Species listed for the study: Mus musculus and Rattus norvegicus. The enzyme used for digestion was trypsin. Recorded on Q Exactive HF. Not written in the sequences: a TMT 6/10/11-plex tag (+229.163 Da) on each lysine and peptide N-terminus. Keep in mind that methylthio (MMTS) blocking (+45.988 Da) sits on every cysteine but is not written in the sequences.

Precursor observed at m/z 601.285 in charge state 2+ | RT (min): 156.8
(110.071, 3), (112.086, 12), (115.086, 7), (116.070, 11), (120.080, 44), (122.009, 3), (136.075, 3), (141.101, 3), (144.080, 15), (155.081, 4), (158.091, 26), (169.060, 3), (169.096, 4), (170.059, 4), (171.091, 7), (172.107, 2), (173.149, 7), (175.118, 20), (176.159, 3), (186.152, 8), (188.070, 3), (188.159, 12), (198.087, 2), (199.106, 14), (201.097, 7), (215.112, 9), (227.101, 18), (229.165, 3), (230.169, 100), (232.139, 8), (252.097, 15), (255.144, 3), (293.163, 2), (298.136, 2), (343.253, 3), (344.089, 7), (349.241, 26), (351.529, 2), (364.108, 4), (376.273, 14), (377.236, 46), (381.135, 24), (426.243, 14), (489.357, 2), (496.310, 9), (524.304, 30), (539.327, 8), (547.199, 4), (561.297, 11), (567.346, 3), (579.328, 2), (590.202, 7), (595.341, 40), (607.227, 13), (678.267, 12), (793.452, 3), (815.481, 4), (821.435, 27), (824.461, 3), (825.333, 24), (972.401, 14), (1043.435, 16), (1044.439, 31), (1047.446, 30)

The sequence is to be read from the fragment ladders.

Precursor neutral mass is 1200.555 Da (m/z 601.285, charge state 2+).

y ladder, starting at 19.018 for water plus a proton, read from the C-terminus:
y1 175.118: +156.100 = R
y2 232.139: +57.021 = G
y3 381.135: +148.996 = C(+45.99)
y5 607.227: +226.092 = a gap that may be E + P (this step gives no order)
y6 678.267: +71.040 = A
y7 825.333: +147.066 = F
Taking the last y ion from MH+ leaves 376.23 = F with the terminal +229.16

b ladder (N-terminus first), start = proton (1.007):
b1 377.236: +376.229 = F with the terminal +229.16
b2 524.304: +147.068 = F
b3 595.341: +71.037 = A
b5 821.435: +226.094 = a gap that may be E + P (this step gives no order)
Gap between the last b ion and the whole peptide (MH+, less water): 362.12 = a stretch that the mass alone does not identify

That gives FFA[gap 226.094]CGR; these steps do not settle the rest.

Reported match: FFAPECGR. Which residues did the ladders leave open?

226.094 = PE (calculated 226.095)
The whole peptide comes to 1200.562 Da, against 1200.555 measured.

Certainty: very strong, 99%
Fragment ions: 175.118: y1, 232.139: y2, 381.135: y3, 607.227: y5, 678.267: y6, 825.333: y7, 377.236: b1, 524.304: b2, 595.341: b3, 821.435: b5, 158.091: y1-NH3, 215.112: y2-NH3, 364.108: y3-NH3, 590.202: y5-NH3, 349.241: a1, 496.310: a2, 567.346: a3, 141.101: int. AP-CO, 169.096: int. AP, 199.106: int. PE-CO, 227.101: int. PE, 298.136: int. APE, 112.086: imm(R-NH3), 120.080: imm(F), 230.169: whole tag